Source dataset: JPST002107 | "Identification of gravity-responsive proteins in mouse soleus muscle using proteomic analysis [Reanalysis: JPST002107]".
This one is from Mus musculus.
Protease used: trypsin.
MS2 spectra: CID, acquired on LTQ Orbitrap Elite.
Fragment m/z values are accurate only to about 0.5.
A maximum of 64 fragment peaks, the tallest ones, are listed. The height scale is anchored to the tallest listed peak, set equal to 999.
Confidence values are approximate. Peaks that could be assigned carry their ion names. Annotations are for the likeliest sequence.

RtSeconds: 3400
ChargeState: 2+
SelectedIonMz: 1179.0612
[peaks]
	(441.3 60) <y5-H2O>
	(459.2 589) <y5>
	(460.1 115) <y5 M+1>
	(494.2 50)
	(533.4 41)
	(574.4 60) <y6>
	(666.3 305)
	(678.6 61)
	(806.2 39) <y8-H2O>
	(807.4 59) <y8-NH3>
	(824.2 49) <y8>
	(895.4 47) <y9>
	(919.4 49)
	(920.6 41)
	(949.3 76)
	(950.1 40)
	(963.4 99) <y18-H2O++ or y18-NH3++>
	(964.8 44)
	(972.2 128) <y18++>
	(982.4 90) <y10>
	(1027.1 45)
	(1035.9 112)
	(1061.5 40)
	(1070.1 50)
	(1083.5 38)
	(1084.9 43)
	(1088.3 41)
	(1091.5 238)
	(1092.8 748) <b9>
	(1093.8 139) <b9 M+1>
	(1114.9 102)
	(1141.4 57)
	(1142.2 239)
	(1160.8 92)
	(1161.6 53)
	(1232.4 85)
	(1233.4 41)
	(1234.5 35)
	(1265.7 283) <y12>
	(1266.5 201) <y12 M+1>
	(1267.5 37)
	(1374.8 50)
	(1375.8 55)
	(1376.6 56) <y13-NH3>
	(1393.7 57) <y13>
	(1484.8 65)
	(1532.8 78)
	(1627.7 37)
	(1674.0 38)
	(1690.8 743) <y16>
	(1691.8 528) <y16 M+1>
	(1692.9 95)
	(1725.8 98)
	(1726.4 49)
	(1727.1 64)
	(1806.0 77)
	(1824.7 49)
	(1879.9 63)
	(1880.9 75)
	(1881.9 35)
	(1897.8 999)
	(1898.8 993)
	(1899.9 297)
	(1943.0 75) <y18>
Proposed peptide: DIK(+58.01)HDPSLQPWSASYDPGSAK [leaning]